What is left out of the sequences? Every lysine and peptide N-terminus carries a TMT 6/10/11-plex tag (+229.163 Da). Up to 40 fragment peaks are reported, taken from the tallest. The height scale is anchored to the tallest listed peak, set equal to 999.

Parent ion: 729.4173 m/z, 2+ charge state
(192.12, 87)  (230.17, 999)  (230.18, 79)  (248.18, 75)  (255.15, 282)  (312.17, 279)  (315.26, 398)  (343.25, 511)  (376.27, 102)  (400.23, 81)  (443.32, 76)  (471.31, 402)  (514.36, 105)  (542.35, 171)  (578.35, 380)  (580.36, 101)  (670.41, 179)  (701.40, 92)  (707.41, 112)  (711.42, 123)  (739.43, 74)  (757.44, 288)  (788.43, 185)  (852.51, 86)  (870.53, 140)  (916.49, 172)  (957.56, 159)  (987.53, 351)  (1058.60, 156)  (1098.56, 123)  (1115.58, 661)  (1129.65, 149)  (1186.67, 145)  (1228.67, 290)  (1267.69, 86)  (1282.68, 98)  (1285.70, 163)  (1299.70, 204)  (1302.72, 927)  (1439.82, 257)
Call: LQAQSLSTAGPR
Match probability: 0.99
Mods: only the fixed ones; Chemical formula: C59[13C]4H109N18[15N]O20; Share of listed intensity explained: 67%; Cleavages seen: 10 of 11; Protein: Spliceosome associated factor 1, recruiter of U4/U6.U5 tri-snRNP (SART1, A0A8C0SMP6); Position in protein: 374-385; Organism: Canis lupus; Observed mass: 1456.820 Da; Order not fixed by the main ion series: P11-R12
Ions assigned: {"y4": 400.23, "y7": 701.40, "y8": 788.43, "y9": 916.49, "y10": 987.53, "y11": 1115.58, "b1": 343.25, "b2": 471.31, "b3": 542.35, "b4": 670.41, "b5": 757.44, "b6": 870.53, "b7": 957.56, "b8": 1058.60, "b9": 1129.65, "b10": 1186.67, "y2-NH3": 255.15, "y3-NH3": 312.17, "y11-NH3": 1098.56, "b5-H2O": 739.43, "b6-H2O": 852.51, "a1": 315.26, "a2": 443.32, "a3": 514.36, "intact tag": 230.17}

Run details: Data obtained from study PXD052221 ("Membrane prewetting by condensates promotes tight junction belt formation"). The analysed material came from Canis lupus familiaris. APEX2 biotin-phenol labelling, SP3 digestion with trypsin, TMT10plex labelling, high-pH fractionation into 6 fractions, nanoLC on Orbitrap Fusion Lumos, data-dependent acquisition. Sample details: strain: MDCK-II. Protein digestion was performed with trypsin. Data were collected on Orbitrap Fusion Lumos.